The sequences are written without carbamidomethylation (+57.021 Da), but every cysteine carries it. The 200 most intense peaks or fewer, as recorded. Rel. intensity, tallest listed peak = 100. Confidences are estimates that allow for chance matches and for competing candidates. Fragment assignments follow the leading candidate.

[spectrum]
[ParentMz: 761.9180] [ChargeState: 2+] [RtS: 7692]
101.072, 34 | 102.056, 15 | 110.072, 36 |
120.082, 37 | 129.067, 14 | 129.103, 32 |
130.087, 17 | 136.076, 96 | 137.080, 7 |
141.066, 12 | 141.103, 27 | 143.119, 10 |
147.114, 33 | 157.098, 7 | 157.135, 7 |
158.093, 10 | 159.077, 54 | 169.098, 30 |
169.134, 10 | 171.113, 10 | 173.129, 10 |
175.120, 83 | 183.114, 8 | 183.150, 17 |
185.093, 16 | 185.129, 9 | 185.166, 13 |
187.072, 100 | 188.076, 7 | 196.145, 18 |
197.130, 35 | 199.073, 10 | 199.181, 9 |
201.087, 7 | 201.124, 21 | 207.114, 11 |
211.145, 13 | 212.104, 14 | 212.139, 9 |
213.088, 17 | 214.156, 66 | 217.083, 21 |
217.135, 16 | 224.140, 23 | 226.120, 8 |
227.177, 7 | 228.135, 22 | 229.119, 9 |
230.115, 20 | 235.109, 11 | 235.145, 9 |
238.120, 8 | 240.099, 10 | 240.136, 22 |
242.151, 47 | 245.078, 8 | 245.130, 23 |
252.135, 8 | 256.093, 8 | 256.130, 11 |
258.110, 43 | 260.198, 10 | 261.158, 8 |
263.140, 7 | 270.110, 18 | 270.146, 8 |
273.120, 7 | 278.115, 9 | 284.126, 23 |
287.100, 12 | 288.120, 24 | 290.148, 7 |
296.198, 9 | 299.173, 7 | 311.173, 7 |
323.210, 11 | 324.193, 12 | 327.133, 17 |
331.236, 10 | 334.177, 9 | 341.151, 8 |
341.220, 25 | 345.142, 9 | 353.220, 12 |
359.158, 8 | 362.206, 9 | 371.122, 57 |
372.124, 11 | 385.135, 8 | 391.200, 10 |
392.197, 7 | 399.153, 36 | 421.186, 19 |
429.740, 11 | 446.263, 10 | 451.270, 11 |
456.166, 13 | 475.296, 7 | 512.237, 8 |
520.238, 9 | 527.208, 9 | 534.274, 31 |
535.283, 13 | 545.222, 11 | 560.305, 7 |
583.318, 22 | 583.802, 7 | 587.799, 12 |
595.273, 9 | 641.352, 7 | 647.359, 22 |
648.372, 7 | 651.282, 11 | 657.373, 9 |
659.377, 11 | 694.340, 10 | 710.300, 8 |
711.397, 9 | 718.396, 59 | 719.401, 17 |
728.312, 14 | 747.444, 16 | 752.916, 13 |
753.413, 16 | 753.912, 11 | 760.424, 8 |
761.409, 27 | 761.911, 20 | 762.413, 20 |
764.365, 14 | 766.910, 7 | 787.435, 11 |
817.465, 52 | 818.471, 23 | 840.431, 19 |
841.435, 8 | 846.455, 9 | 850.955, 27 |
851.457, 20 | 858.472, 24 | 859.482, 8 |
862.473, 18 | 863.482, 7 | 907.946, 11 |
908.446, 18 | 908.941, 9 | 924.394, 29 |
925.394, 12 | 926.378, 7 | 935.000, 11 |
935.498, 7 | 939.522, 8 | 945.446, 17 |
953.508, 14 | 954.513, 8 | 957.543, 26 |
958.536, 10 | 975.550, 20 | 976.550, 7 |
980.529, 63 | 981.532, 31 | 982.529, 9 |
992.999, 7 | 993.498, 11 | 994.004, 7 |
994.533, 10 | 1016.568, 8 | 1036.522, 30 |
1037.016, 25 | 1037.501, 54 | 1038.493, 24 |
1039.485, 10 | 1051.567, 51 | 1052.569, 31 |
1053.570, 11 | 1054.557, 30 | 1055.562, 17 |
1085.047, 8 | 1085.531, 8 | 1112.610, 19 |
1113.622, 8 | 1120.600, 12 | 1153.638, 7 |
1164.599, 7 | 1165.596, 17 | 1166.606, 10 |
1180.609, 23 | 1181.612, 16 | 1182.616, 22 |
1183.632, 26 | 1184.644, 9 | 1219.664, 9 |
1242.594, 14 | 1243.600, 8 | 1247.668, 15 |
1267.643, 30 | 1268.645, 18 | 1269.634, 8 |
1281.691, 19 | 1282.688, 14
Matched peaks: y1 +K (147.114), y2 +L (260.198), y3 +A (331.236), y4 +D (446.263), y5 +H (583.318), y7 +EQ (840.431), y8 +L (953.508), y9 +T (1054.557), y10 +Q (1182.616), y11 +V (1281.691), y11^2 (641.352), b2 +QL (242.151), b3 +V (341.220), y1-H2O (129.103), y1-NH3 (130.087), y10-H2O (1164.599), y10-NH3 (1165.596), b2-H2O (224.140), b3-H2O (323.210), b3-NH3 (324.193), b4-H2O (451.270), b10-H2O^2 (587.799), a1 (101.072), a2 (214.156), precursor-H2O^2 (752.916), E immonium (102.056), H immonium (110.072), precursor-H2O^2+i (753.413), precursor-H2O^2+2i (753.912), y7+i (841.435), y8+i (954.513), y9+i (1055.562), y10-NH3+i (1166.606), y11+i (1282.688)
Possible peptides:
1) QLVQTLEQHDALK: 0.99
Elemental formula: C66H111N19O22
Theoretical neutral mass: 1521.8151 Da
Precursor mass error: +4.2 ppm
Explained intensity: 19%
Bonds covered: 10 of 12
Source protein: ATP synthase subunit alpha (ATP1, A0A1D8PDC4)
Residues: 253-265
Organism: Candida albicans
Precursor neutral mass: 1521.821 Da
Specificity: one end was not made by the enzyme

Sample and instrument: The sample under study is from Candida albicans. Recorded for this sample: material: isolated mitochondria; extract: FASP trypsin digest. The proteins underwent trypsin digestion. Instrument and fragmentation method: LTQ Orbitrap Elite, HCD.